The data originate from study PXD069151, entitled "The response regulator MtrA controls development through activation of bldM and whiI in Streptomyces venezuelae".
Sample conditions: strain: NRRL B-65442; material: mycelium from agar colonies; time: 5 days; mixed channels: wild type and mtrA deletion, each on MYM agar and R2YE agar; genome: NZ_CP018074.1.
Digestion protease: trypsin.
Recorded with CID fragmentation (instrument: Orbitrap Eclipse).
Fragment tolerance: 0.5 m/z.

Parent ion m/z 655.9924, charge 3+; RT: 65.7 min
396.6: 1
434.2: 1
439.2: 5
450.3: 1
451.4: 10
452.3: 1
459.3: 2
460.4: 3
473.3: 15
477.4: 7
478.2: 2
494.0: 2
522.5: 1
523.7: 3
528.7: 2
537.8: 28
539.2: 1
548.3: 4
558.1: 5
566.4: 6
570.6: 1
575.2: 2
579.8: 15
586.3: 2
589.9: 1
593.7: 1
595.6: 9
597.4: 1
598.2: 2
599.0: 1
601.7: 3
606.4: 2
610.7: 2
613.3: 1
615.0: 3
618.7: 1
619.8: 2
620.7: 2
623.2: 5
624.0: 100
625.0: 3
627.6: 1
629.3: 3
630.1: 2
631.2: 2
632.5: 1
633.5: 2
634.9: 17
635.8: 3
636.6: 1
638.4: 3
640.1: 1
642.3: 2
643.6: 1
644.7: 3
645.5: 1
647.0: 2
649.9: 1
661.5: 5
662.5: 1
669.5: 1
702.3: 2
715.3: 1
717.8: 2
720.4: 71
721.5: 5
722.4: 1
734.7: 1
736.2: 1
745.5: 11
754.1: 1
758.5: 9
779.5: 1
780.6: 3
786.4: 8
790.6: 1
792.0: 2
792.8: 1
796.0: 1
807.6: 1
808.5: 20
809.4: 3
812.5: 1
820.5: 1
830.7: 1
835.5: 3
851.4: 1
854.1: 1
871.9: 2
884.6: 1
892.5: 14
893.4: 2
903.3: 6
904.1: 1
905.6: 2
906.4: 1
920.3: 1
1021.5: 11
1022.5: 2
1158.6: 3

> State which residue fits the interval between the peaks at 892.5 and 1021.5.
They sit 129.0 apart, and that matches glutamate (E) (residue mass 129.0).

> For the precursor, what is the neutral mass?
The calculation (m/z − 1.00728) × 3 returns 1964.955 Da.

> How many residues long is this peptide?
Number of residues: 15.

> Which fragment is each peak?
y3 (451.4), y3 isotope (452.3), b6^2+ (473.3), b2 (477.4), b2 isotope (478.2), b7^2+ (537.8), y10^2+ (579.8), y5-17 (606.4), b9^2+ (624.0), a4 (633.5), b4 (661.5), b4 isotope (662.5), y6 (720.4), y6 isotope (721.5), y13^2+ (745.5), b12^2+ (758.5), a5 (780.6), b5 (808.5), b5 isotope (809.4), y7 (835.5), y8 (892.5), y8 isotope (893.4), y9 (1021.5), y9 isotope (1022.5), y10 (1158.6)

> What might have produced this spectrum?
1. [+304.2071]-GDALFHEGDPGDRLY | 0.99

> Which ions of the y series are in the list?
y3, y6, y7, y8, y9, y10 and y13.